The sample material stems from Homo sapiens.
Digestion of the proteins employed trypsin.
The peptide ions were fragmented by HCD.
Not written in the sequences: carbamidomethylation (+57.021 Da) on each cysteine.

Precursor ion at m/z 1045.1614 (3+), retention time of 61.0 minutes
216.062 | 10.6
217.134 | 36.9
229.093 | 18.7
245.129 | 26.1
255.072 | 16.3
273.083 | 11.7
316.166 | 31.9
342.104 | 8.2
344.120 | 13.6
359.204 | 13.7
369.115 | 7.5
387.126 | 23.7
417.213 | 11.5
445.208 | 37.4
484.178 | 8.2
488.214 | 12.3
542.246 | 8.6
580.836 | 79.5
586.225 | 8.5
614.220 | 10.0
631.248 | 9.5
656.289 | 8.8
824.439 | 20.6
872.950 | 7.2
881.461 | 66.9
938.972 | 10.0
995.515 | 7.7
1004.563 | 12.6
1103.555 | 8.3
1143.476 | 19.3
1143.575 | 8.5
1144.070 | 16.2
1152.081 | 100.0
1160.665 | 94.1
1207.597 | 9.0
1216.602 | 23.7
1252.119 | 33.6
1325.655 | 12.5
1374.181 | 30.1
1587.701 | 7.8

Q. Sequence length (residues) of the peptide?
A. It contains 28 residues.

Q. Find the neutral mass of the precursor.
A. 3132.462 Da, i.e. (m/z − 1.00728) × 3.

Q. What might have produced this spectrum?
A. [Carbamyl]-DGGNPFAEPSELDNPFQDPAVIQHRPSR
Probability correct: 99%

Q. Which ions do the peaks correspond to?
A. {"359.204": "y3", "1160.665": "y10", "580.836": "y10^2", "824.439": "y14^2", "881.461": "y15^2", "938.972": "y16^2", "995.515": "y17^2", "1103.555": "y19^2", "1152.081": "y20^2", "1216.602": "y21^2", "1252.119": "y22^2", "1325.655": "y23^2", "1374.181": "y24^2", "216.062": "b2", "273.083": "b3", "387.126": "b4", "484.178": "b5", "631.248": "b6", "872.950": "y15-17^2", "1143.575": "y20-17^2", "1207.597": "y21-18^2", "255.072": "b3-18", "369.115": "b4-18", "614.220": "b6-17", "217.134": "int PF-28", "229.093": "int GGN", "245.129": "int PF", "316.166": "int PFA", "445.208": "int PFAE", "488.214": "int PFQD", "542.246": "int PSELD", "656.289": "int PSELDN", "1144.070": "y20-17^2 iso1"}